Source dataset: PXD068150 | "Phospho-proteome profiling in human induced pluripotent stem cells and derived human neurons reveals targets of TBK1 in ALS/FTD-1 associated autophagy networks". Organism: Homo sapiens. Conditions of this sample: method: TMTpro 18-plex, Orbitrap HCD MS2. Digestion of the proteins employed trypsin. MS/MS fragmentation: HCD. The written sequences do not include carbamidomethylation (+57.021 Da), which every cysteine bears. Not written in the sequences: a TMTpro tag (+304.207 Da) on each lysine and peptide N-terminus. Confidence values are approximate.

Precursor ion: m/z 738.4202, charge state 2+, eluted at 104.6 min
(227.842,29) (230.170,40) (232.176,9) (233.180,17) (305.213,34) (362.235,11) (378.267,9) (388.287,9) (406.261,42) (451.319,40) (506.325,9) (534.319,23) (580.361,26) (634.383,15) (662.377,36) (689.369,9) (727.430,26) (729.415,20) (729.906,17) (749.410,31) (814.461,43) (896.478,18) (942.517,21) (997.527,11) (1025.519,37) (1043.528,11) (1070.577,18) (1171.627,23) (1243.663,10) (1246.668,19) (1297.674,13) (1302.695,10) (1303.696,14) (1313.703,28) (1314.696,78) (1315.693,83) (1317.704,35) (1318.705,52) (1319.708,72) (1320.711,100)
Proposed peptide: TQQSFEK
Assignment confidence: near certain, 99%
Chemical formula: C53[13C]14H108N12[15N]4O20
Calculated mass: 1474.8277 Da
Bond coverage: 6 of 6
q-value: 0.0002
Observed mass: 1474.826 Da
Stretches of unproven order: none
Peak labels: 814.46 (y4); 406.26 (b1); 451.32 (y1); 1025.52 (b6); 662.38 (b3); 305.21 (cleaved tag); 749.41 (b4); 727.43 (y3); 580.36 (y2); 534.32 (b2); 942.52 (y5); 729.42 (prec-H2O^2+); 896.48 (b5); 1070.58 (y6); 729.91 (prec-NH3^2+); 634.38 (a3); 997.53 (a6); 506.33 (a2); 378.27 (a1)